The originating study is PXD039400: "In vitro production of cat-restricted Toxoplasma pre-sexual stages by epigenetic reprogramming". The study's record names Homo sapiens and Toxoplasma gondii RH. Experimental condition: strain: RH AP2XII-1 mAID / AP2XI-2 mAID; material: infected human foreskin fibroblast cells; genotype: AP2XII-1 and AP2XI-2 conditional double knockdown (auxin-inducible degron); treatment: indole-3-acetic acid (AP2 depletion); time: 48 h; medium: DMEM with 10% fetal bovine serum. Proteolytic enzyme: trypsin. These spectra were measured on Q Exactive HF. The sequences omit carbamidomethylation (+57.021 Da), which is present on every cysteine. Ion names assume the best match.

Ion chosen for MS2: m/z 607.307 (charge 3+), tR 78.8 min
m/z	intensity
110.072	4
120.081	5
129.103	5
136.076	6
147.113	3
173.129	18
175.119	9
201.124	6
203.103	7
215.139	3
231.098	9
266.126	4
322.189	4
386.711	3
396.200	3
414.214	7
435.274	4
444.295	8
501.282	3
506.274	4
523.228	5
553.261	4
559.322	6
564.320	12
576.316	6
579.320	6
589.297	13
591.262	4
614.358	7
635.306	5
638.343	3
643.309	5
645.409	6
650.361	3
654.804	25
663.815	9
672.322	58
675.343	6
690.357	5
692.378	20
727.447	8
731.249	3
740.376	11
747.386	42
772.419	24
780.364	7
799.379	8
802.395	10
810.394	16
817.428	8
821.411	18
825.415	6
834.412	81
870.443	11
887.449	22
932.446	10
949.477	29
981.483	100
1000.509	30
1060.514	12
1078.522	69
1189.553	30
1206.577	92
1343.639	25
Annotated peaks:
mz,ion
175.12,y1
322.19,y2
435.27,y3
564.32,y4
692.38,y5
821.41,y6
949.48,y7
1078.52,y8
1206.58,y9
1343.64,y10
672.32,y10++
810.39,y12++
201.12,b2
675.34,y5-NH3
932.45,y7-NH3
1060.51,y8-H2O
1189.55,y9-NH3
663.82,y10-NH3++
981.48,b8-H2O
173.13,a2
266.13,internal HQ
414.21,internal YIH
523.23,internal HQEQ
110.07,imm(H)
120.08,imm(F)
136.08,imm(Y)
Leading candidate: TVYIHQEQEQELFR (confident)
Monoisotopic mass: 1818.8901 Da; Backbone bonds with an ion: 11 of 13; Stretches of unproven order: T1-V2, Y3-I4